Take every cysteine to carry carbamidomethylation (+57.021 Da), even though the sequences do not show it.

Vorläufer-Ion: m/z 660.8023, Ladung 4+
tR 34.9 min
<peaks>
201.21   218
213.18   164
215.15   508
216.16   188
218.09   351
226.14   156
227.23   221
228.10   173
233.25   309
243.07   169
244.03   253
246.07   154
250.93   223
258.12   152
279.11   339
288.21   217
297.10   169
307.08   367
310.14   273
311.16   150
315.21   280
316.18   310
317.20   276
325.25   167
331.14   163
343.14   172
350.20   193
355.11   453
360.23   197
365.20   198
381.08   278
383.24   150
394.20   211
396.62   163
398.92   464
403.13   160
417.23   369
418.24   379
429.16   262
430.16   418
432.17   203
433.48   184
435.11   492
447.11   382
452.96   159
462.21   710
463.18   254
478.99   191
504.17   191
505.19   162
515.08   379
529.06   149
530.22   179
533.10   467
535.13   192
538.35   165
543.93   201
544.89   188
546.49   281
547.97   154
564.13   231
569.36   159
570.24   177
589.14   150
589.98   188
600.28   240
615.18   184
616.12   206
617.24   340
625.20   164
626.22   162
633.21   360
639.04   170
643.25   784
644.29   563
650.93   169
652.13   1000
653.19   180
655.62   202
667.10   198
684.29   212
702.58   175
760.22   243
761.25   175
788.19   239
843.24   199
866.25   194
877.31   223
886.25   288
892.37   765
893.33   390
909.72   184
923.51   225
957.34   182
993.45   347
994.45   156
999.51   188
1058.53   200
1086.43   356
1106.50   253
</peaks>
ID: YDAANHDVISNASCTTNCLAPFAK
Conf.: 0.99
Elemental formula: C111H170N32O39S2 | Calculated mass: 2639.1744 Da | Mass error: +2.1 ppm | Bond coverage: 8 of 23 | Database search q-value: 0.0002 | Protein: Glyceraldehyde-3-phosphate dehydrogenase 1 (gapA, P09124) | Position in protein: 139-162 | Protein's organism: Bacillus subtilis | Observed mass: 2639.180 Da
Peak assignments:
* 218.09 = y2
* 279.11 = b2
* 365.20 = y3
* 394.20 = b7^2+
* 403.13 = b4-H2O
* 462.21 = y4
* 463.18 = y4 13C
* 535.13 = b5
* 543.93 = b10^2+
* 886.25 = b8
* 1086.43 = b10

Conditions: Derived from Bacillus subtilis subsp. subtilis NCIB 3610 = ATCC 6051 = DSM 10. Recorded for this sample: strain: NCIB 3610; material: pellicle biofilm cells; time: 28 h. Digestion protease: trypsin. Peptide fragmentation: HCD. The fragment scans are low resolution (about ±0.5 m/z).